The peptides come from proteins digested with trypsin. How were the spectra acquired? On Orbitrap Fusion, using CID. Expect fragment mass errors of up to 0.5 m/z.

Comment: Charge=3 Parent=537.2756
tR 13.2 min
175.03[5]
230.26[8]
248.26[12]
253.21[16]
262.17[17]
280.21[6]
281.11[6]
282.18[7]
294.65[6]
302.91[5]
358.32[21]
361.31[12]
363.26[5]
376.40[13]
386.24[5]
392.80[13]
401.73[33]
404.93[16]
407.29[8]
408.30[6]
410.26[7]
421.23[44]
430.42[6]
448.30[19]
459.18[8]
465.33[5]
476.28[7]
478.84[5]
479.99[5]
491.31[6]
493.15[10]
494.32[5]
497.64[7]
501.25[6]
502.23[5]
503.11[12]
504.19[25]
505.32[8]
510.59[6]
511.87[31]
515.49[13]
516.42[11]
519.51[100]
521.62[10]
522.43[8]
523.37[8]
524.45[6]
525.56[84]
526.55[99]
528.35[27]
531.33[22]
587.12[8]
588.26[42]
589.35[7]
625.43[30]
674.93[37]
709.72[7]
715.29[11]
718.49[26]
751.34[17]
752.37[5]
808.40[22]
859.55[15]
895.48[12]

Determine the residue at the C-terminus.
Arginine (R).

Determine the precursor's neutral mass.
With 1.00728 as the proton mass, (m/z − 1.00728) × 3 = 1608.805 Da.

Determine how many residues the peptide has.
Residue count: 13.

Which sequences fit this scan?
1. [+229.1629]-GGDQQSGYGK[+42.0106]VSR - 99%

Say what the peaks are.
421.23 (b7-H2O++), 588.26 (y5), 674.93 (b11++), 401.73 (b6++), 511.87 (b8++), 625.43 (b10++), 718.49 (b12++), 808.40 (y7), 531.33 (y4), 358.32 (b5++), 448.30 (y8++), 262.17 (y2), 751.34 (y6), 404.93 (y7++), 392.80 (b6-H2O++), 376.40 (y6++), 361.31 (y3), 895.48 (y8), 715.29 (b5), 459.18 (b3), 589.35 (y5 13C), 175.03 (y1), 752.37 (y6 13C)